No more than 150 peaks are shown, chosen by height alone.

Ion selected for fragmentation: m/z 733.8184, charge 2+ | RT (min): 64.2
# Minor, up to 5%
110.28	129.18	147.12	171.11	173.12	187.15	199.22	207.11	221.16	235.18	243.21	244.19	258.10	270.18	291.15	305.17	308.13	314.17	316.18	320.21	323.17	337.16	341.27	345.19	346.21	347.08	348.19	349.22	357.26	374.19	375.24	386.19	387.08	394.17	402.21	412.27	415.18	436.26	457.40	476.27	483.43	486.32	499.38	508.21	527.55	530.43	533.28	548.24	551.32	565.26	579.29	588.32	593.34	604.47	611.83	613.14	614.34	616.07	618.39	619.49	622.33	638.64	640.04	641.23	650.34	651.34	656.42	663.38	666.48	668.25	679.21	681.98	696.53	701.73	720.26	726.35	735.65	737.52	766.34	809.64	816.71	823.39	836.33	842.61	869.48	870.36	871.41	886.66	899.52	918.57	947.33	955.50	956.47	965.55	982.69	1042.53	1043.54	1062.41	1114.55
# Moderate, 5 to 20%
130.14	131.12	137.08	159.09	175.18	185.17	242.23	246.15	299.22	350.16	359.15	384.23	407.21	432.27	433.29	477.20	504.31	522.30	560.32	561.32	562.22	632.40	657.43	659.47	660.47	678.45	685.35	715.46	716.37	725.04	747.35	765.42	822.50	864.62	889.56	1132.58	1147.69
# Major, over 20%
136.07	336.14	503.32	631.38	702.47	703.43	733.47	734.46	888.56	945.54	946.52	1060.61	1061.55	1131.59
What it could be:
1. DGYADGWAQAGT[Formyl]AR (prob. 90%)
Elemental formula: C62H87N19O23; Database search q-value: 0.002; Measured neutral mass: 1465.622 Da
Annotation:
136.07 immonium Y
159.09 immonium W
173.12 b2
175.18 y1
246.15 y2
336.14 b3
357.26 y3-H2O
375.24 y3
407.21 b4
432.27 y4
433.29 y4+i
486.32 y5-NH3
503.32 y5
551.32 a6
579.29 b6
614.34 y6-NH3
631.38 y6
632.40 y6+i
685.35 y7-NH3
702.47 y7
703.43 y7+i
725.04 parent-H2O(2+)
747.35 b7-H2O
765.42 b7
766.34 b7+i
836.33 b8
888.56 y8
889.56 y8+i
945.54 y9
946.52 y9+i
1042.53 y10-H2O
1043.54 y10-NH3
1060.61 y10
1061.55 y10+i
1114.55 y11-NH3
1131.59 y11
1132.58 y11+i

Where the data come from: The digestion used trypsin. Note that the data were acquired on Orbitrap Fusion with HCD fragmentation. Fragment m/z values are accurate only to about 0.5.